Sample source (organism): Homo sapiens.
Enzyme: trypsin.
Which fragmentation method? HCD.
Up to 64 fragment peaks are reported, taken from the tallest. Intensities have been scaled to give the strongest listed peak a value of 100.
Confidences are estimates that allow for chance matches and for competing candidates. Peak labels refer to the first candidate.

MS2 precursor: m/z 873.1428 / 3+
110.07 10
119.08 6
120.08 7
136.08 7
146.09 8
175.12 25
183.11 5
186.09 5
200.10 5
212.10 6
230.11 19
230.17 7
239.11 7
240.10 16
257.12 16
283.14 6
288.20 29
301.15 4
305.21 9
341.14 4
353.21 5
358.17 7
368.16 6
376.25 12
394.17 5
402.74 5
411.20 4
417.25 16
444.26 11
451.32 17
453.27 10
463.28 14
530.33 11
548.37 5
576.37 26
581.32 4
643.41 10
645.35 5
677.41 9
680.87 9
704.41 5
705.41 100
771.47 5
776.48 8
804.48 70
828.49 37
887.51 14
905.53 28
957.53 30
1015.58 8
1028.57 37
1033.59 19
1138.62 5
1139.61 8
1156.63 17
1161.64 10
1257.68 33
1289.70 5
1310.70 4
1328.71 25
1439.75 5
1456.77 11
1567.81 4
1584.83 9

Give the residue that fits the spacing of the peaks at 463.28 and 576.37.
Gap 113.09: leucine or isoleucine (L/I), residue mass 113.08.

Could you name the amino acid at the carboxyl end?
R, arginine.

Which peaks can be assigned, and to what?
  175.12 y1
  288.20 y2
  417.25 y3
  530.33 y4
  643.41 y5
  771.47 y6
  828.49 y7
  957.53 y8
  1028.57 y9
  1156.63 y10
  1257.68 y11
  1328.71 y12
  1456.77 y13
  1584.83 y14
  376.25 b1
  463.28 b2
  576.37 b3
  705.41 b4
  804.48 b5
  905.53 b6
  1033.59 b7
  1161.64 b8
  1289.70 b9
  1138.62 y10-H2O
  1139.61 y10-NH3
  1310.70 y12-H2O
  1439.75 y13-NH3
  1567.81 y14-NH3
  887.51 b6-H2O
  1015.58 b7-H2O
  548.37 a3
  677.41 a4
  776.48 a5
  186.09 internal GQ
  200.10 internal QA
  212.10 internal TQ-H2O
  230.11 internal TQ
  257.12 internal QQ
  283.14 internal QAT-H2O
  301.15 internal QAT
  358.17 internal TQQ
  305.21 cleaved tag

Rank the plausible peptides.
[TMTpro]-ASLEVTQQQATQAEGQLLELR
Match probability: 0.99

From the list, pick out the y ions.
y1, y2, y3, y4, y5, y6, y7, y8, y9, y10, y11, y12, y13 and y14.

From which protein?
E3 ubiquitin-protein ligase TRIM65 (TRIM65, Q6PJ69), residues 143 to 163.

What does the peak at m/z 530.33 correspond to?
The ion observed at m/z 530.33 is y4. It represents the last 4 residues (LELR), charge 1+.

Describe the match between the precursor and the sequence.
The mass error is +0.8 ppm, as the calculated m/z is 873.1421.